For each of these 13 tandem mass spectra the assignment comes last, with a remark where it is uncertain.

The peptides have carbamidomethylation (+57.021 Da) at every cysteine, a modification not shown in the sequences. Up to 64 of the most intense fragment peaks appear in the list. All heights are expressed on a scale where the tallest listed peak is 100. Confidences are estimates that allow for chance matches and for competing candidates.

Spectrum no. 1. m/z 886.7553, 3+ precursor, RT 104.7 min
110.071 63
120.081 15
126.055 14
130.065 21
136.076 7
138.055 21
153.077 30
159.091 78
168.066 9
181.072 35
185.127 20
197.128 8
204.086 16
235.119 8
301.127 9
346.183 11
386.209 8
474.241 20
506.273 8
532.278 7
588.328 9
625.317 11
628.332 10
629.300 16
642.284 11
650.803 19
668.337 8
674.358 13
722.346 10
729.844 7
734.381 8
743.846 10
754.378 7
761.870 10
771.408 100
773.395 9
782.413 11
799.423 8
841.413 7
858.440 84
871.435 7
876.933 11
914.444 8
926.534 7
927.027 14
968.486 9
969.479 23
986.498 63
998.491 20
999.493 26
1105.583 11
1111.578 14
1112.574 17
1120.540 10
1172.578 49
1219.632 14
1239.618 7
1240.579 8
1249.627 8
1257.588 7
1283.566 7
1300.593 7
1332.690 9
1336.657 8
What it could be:
- (carb)-HPISHAIDGTNNWWQSPSIQNGR (prob. 0.99)
Matched peaks: {"immonium H": 110.071, "a1": 153.077, "immonium W": 159.091, "b1": 181.072, "int(AI)": 185.127, "int(NW)": 301.127, "y3": 346.183, "y7++": 386.209, "y4": 474.241, "int(PISHA)": 506.273, "b12-NH3++": 642.284, "b12++": 650.803, "y6": 674.358, "b13++": 743.846, "y7-NH3": 754.378, "y7": 771.408, "b7": 799.423, "y8-NH3": 841.413, "y8": 858.440, "b8": 914.444, "y9-H2O": 968.486, "y9-NH3": 969.479, "y9": 986.498, "y10": 1172.578, "b12-NH3": 1283.566, "b12": 1300.593}

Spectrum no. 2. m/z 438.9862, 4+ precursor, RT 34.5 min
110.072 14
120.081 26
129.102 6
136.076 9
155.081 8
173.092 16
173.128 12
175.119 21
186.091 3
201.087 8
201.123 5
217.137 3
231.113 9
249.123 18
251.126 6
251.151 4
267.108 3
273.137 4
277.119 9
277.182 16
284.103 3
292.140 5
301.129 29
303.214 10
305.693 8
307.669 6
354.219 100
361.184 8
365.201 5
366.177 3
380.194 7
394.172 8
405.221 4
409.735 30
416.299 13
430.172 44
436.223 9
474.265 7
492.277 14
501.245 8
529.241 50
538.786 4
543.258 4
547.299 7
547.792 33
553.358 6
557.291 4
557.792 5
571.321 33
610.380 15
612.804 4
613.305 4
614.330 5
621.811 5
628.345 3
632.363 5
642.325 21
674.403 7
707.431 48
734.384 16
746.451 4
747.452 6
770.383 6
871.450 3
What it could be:
- YHEVLQFEPGHIKR (prob. 0.99)
Matched peaks: {"immonium H": 110.072, "immonium F": 120.081, "immonium Y": 136.076, "int(PG)": 155.081, "y1": 175.119, "int(FE-CO)": 249.123, "int(HI)": 251.151, "int(HE)": 267.108, "a2": 273.137, "int(FE)": 277.119, "y4++": 277.182, "int(PGH)": 292.140, "b2": 301.129, "y2": 303.214, "y5++": 305.693, "y6++": 354.219, "int(HEV)": 366.177, "y7-H2O++": 409.735, "y3": 416.299, "b3": 430.172, "y8++": 492.277, "a4": 501.245, "b4": 529.241, "y9-H2O++": 547.299, "y9-NH3++": 547.792, "y4": 553.358, "y5": 610.380, "a5": 614.330, "b5": 642.325, "y6": 707.431, "b6": 770.383}

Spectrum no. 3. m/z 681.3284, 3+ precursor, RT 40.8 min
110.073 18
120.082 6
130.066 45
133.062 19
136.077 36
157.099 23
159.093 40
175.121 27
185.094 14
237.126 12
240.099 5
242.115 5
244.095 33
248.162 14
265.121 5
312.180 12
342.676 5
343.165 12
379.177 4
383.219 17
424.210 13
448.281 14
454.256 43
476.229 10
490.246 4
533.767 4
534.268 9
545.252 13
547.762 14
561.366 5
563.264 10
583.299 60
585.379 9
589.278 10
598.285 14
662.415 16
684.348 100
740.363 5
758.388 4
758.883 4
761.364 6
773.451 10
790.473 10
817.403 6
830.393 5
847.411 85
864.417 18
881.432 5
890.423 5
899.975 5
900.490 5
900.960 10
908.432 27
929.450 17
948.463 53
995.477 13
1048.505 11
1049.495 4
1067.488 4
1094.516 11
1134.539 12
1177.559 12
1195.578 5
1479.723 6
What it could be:
- SPGPSHPTFWTYTEAAHR (prob. 0.99)
Matched peaks: {"immonium H": 110.073, "immonium F": 120.082, "immonium Y": 136.077, "a2": 157.099, "immonium W": 159.093, "y1": 175.121, "b2": 185.094, "int(TY-CO)": 237.126, "b3": 242.115, "int(TY)": 265.121, "y2": 312.180, "y6++": 342.676, "int(GPSH)": 379.177, "y3": 383.219, "y7++": 424.210, "y4": 454.256, "int(PGPSH)": 476.229, "b6-H2O": 545.252, "b10++": 547.762, "b6": 563.264, "y5": 583.299, "b11-H2O++": 589.278, "b11++": 598.285, "y6": 684.348, "y12++": 740.363, "b8": 761.364, "y7-NH3": 830.393, "y7": 847.411, "b9-H2O": 890.423, "b9": 908.432, "y16++": 929.450, "y8": 948.463, "b10": 1094.516, "y9": 1134.539, "b11-H2O": 1177.559, "y12": 1479.723}

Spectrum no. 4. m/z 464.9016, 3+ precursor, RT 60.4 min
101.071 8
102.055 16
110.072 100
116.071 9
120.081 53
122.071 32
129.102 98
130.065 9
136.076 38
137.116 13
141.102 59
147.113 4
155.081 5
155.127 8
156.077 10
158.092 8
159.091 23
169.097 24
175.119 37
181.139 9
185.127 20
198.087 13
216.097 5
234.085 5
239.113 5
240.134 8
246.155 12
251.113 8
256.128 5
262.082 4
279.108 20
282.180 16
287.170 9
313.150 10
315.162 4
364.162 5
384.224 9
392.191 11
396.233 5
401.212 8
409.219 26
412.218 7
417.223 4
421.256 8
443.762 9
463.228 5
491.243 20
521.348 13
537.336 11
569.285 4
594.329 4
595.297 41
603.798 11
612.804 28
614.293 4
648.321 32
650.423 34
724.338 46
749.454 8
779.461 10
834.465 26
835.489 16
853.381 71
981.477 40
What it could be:
- PASGVKEEWYAR (prob. 0.99)
Matched peaks: {"immonium E": 102.055, "immonium Y": 136.076, "a2": 141.102, "y1-NH3": 158.092, "immonium W": 159.091, "b2": 169.097, "y1": 175.119, "int(ASG-H2O)": 198.087, "int(ASG)": 216.097, "y2": 246.155, "b3": 256.128, "b4": 313.150, "a5": 384.224, "y3-NH3": 392.191, "y3": 409.219, "b5": 412.218, "y7++": 491.243, "y9++": 569.285, "y4": 595.297, "y10-H2O++": 603.798, "y10++": 612.804, "y11++": 648.321, "y5": 724.338, "y6": 853.381, "y7": 981.477}

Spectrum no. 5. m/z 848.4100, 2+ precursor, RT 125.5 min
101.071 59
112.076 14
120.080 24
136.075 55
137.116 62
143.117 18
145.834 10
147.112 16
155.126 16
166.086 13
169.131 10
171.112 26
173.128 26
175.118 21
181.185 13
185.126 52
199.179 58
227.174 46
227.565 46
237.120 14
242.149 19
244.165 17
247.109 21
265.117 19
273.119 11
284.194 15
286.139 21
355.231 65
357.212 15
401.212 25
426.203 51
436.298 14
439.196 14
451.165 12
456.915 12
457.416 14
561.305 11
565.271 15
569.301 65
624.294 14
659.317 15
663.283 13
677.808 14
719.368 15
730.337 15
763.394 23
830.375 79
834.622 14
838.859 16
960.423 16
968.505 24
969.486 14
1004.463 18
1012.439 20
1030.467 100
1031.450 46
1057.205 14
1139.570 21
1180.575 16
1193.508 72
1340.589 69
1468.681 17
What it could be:
- LLQFYAETCPAPER at M+1 (prob. 0.90)
Matched peaks: {"immonium Q": 101.071, "immonium F": 120.080, "immonium Y": 136.075, "y1": 175.118, "a2": 199.179, "b2": 227.174, "int(LQ)": 242.149, "b3": 355.231, "y3": 401.212, "int(QFY)": 439.196, "y5": 569.301, "b6-NH3": 719.368, "y7": 830.375, "y9-H2O": 1012.439, "y9": 1030.467, "y10": 1193.508, "y11": 1340.589}

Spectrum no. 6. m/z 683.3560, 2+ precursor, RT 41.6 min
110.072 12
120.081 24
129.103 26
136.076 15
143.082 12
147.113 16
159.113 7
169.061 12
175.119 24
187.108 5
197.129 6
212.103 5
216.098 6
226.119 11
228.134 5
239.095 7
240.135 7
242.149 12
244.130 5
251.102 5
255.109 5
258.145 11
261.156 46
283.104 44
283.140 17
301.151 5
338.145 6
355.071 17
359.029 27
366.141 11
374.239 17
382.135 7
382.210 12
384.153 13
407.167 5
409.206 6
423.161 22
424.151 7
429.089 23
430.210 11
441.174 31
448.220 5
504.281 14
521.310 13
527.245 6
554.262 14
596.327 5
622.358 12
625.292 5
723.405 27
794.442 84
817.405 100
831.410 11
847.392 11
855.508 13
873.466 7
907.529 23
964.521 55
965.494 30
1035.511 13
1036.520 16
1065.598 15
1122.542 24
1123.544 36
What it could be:
- (ac)-SGNTGIATTFINK (prob. 0.99)
Matched peaks: {"immonium F": 120.081, "y1-H2O": 129.103, "y1": 147.113, "b2-H2O": 169.061, "int(GIA)": 242.149, "y2-NH3": 244.130, "y2": 261.156, "b3-H2O": 283.104, "y3": 374.239, "b4-H2O": 384.153, "b5-H2O": 441.174, "y4-NH3": 504.281, "y4": 521.310, "b6-H2O": 554.262, "y5": 622.358, "b7-H2O": 625.292, "y6": 723.405, "y7": 794.442, "y8": 907.529, "y10": 1065.598}

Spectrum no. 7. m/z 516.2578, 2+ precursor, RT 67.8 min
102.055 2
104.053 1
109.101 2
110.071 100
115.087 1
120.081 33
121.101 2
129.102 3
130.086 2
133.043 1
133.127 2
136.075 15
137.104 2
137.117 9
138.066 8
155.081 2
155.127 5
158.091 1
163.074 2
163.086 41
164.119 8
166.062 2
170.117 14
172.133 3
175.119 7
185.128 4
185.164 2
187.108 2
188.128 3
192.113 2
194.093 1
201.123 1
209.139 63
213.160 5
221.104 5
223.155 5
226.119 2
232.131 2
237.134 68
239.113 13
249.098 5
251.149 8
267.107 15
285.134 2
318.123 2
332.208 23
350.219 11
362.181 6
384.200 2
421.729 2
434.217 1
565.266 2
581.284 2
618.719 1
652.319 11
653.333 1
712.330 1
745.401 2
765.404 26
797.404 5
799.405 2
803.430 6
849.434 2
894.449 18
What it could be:
- HELAFVCR (prob. 0.99)
Matched peaks: {"immonium E": 102.055, "immonium H": 110.071, "immonium F": 120.081, "immonium C(cam)": 133.043, "y1-NH3": 158.091, "y1": 175.119, "int(LA)": 185.128, "b4++": 226.119, "a2": 239.113, "b2-H2O": 249.098, "b2": 267.107, "y2-NH3": 318.123, "b3-H2O": 362.181, "y3": 434.217, "y4": 581.284, "y5": 652.319, "y6": 765.404, "y7": 894.449}

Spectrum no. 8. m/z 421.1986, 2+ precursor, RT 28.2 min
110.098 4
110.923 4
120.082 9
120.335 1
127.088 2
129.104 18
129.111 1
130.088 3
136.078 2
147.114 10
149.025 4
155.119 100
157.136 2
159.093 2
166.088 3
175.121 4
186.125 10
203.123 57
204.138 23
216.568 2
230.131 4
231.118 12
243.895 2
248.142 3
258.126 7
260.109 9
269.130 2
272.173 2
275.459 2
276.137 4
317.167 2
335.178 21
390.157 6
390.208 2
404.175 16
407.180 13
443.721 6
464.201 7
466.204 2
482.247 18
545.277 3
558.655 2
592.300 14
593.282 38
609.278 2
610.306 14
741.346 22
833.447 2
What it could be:
- VMQFMGK at M+1 (prob. 0.90)
Matched peaks: {"immonium F": 120.082, "y1-H2O": 129.104, "y1-NH3": 130.088, "y1": 147.114, "y2-H2O": 186.125, "a2": 203.123, "y2": 204.138, "b2": 231.118, "int(QF-CO)": 248.142, "int(MQ)": 260.109, "int(QF)": 276.137, "y3-H2O": 317.167, "y3": 335.178, "int(MQF)": 407.180, "int(QFMG)": 464.201, "y4": 482.247, "y5-NH3": 593.282, "y5": 610.306, "y6": 741.346}

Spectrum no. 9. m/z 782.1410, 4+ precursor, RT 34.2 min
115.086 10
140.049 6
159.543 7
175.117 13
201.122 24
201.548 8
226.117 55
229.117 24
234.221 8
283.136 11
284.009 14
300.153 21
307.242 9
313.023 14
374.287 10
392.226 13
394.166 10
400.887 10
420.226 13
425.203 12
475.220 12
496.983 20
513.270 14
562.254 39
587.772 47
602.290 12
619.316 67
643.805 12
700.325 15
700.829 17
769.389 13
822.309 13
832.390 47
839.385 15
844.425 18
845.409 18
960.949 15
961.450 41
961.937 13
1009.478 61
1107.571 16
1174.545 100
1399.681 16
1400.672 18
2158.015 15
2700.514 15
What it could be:
- DLAAAAAQGPQLPPPQAQPQPSGTGGGVSGQDR at M+1 (prob. 0.90)
Matched peaks: {"y1": 175.117, "a2": 201.122, "int(PQ)": 226.117, "b2": 229.117, "int(QGP)": 283.136, "b3": 300.153, "y4": 475.220, "b6": 513.270, "y5": 562.254, "y13++": 587.772, "int(PPPQAQ)": 619.316, "y15++": 700.325, "y15++ M+1": 700.829, "b9": 769.389, "y9": 832.390, "y20++": 960.949, "y20++ M+1": 961.450, "y21++": 1009.478, "b12": 1107.571, "y13": 1174.545}

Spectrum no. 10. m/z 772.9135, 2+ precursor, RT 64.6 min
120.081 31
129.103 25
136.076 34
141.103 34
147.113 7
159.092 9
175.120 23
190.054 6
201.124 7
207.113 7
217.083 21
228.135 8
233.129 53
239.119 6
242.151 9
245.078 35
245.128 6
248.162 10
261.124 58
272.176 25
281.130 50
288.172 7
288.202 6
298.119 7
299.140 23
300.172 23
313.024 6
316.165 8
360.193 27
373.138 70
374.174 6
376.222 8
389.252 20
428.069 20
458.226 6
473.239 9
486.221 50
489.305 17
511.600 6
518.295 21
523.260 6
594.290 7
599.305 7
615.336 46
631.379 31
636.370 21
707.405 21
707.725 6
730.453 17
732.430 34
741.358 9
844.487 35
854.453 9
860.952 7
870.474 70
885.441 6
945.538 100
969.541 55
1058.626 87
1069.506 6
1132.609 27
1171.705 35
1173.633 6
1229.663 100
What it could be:
- DEQLLTNVLETLR at M+1 (prob. 0.90)
Matched peaks: {"y1": 175.120, "a2": 217.083, "b2": 245.078, "y2": 288.202, "b3": 373.138, "y3": 389.252, "a4": 458.226, "b4": 486.221, "y4": 518.295, "b5": 599.305, "y5": 631.379, "y6": 730.453, "y7": 844.487, "y8": 945.538, "y9": 1058.626, "y10": 1171.705}

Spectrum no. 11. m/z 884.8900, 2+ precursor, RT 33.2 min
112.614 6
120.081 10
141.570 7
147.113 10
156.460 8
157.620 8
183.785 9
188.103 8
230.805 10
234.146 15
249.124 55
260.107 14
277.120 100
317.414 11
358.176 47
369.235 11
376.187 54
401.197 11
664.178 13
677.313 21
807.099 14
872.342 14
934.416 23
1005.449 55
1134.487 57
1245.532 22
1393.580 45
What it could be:
- EFVMQEAQQ(deam)NDDVSK (prob. 0.50)
- EFVMQEAQ(deam)QNDDVSK (prob. 0.45)
The peaks do not settle the modification site.
Matched peaks for the leading candidate: {"immonium F": 120.081, "y1": 147.113, "y2": 234.146, "a2": 249.124, "int(MQ)": 260.107, "b2": 277.120, "b3-H2O": 358.176, "b3": 376.187, "y6": 677.313, "y8": 934.416, "y9": 1005.449, "y10": 1134.487, "y11-NH3": 1245.532, "y12": 1393.580}

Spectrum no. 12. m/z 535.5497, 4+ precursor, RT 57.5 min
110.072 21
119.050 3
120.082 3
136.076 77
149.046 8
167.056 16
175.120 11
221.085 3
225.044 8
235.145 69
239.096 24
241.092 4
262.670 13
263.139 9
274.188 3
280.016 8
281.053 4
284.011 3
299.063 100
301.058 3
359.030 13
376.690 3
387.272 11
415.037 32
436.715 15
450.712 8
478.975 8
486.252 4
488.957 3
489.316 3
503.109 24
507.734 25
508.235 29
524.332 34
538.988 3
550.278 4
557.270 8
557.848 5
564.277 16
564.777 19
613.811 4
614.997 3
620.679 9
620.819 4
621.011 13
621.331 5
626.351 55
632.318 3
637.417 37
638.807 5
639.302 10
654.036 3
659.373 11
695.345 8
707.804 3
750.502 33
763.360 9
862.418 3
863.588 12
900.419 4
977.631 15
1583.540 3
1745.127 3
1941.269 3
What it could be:
- YVFDRVNMHNLLIHLVR (prob. 0.99)
Matched peaks: {"immonium H": 110.072, "immonium F": 120.082, "immonium Y": 136.076, "y1": 175.120, "a2": 235.145, "y4++": 262.670, "b2": 263.139, "y2": 274.188, "y3": 387.272, "y8++": 489.316, "y4": 524.332, "y13+++": 538.988, "y9++": 557.848, "y15+++": 626.351, "y5": 637.417, "b10++": 638.807, "y16+++": 659.373, "b11++": 695.345, "y6": 750.502, "y7": 863.588, "y8": 977.631}

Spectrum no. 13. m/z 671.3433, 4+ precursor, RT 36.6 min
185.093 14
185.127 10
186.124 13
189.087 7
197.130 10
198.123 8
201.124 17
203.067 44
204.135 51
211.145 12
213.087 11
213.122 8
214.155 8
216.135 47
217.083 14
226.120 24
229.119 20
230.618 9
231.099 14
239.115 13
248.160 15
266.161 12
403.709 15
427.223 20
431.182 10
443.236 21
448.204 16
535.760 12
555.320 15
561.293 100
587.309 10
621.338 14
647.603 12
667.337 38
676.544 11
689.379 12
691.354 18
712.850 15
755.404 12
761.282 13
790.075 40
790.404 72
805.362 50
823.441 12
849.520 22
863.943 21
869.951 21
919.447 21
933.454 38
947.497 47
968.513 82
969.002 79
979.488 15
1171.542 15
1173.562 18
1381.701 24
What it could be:
- SDLDTSKPLSEKPITHKVEEEDGK (prob. 0.90)
Matched peaks: {"y2-H2O": 186.124, "b2": 203.067, "y2": 204.135, "int(PLSE)": 427.223, "b4": 431.182, "y4": 448.204, "y9++": 535.760, "y12++": 691.354, "y13++": 755.404, "y7": 805.362, "y8": 933.454, "y17++": 968.513, "b11": 1173.562, "y12": 1381.701}

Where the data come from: Organism(s): Homo sapiens. Proteins were cut into peptides with trypsin. Precursors were fragmented using HCD.